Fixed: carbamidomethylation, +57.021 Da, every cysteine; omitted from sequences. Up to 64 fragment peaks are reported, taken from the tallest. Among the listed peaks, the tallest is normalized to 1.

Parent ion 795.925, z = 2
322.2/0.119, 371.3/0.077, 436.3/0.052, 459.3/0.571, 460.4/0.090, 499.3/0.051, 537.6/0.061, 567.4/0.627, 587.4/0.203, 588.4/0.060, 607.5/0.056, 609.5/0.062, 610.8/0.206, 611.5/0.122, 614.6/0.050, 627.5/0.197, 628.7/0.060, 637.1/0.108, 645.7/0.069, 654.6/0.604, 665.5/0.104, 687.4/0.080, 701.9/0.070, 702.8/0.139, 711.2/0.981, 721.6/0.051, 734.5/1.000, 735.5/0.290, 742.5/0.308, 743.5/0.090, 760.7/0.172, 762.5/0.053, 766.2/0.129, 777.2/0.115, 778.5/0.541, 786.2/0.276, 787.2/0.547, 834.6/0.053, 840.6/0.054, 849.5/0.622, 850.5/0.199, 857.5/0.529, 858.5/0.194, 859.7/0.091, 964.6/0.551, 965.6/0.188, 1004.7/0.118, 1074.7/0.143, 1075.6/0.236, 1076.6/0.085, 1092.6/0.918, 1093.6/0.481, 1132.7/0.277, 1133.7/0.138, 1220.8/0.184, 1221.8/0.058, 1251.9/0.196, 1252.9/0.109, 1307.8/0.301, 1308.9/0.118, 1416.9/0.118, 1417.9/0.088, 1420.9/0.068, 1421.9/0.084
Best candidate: AVLSKQDDFKHFR (confidence 99%)
Mods: none | Molecular formula: C72H111N21O20 | Calculated mass: 1589.8314 Da | Explained intensity: 77% | Bonds covered: 12 of 12 | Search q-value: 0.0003 | Protein match: Uncharacterized protein YkzS (ykzS, C0H405) | Precursor neutral mass: 1589.835 Da
Interpreted peaks:
322.2/0.119 y2, 371.3/0.077 b4, 436.3/0.052 unknown, 459.3/0.571 y3, 460.4/0.090 y3 iso1, 499.3/0.051 b5, 537.6/0.061 unknown, 567.4/0.627 unknown, 587.4/0.203 y4, 588.4/0.060 y4 iso1, 607.5/0.056 unknown, 609.5/0.062 b6-H2O, 610.8/0.206 unknown, 611.5/0.122 unknown, 614.6/0.050 unknown, 627.5/0.197 b6, 628.7/0.060 b6 iso1, 637.1/0.108 unknown, 645.7/0.069 unknown, 654.6/0.604 y10++, 665.5/0.104 unknown, 687.4/0.080 unknown, 701.9/0.070 y11-H2O++, 702.8/0.139 unknown, 711.2/0.981 y11++, 721.6/0.051 unknown, 734.5/1.000 y5, 735.5/0.290 y5 iso1, 742.5/0.308 b7, 743.5/0.090 b7 iso1, 760.7/0.172 y12++, 762.5/0.053 unknown, 766.2/0.129 unknown, 777.2/0.115 unknown, 778.5/0.541 unknown, 786.2/0.276 unknown, 787.2/0.547 prec-H2O++, 834.6/0.053 unknown, 840.6/0.054 b8-NH3, 849.5/0.622 y6, 850.5/0.199 y6 iso1, 857.5/0.529 b8, 858.5/0.194 b8 iso1, 859.7/0.091 unknown, 964.6/0.551 y7, 965.6/0.188 y7 iso1, 1004.7/0.118 b9, 1074.7/0.143 y8-H2O, 1075.6/0.236 y8-NH3, 1076.6/0.085 y8-NH3 iso1, 1092.6/0.918 y8, 1093.6/0.481 y8 iso1, 1132.7/0.277 b10, 1133.7/0.138 b10 iso1, 1220.8/0.184 y9, 1221.8/0.058 y9 iso1, 1251.9/0.196 unknown, 1252.9/0.109 unknown, 1307.8/0.301 y10, 1308.9/0.118 y10 iso1, 1416.9/0.118 b12, 1417.9/0.088 b12 iso1, 1420.9/0.068 y11, 1421.9/0.084 unknown

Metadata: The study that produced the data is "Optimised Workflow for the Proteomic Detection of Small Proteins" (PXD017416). Material from Bacillus subtilis subsp. subtilis str. 168 was analysed. Recorded for this sample: strain: 168 trp+; material: cells (intracellular proteins); extract: Arg-C digest; method: LTQ Orbitrap Elite, CID. Fragmentation method: CID. Low-resolution MS/MS; allow 0.5 m/z on fragment masses.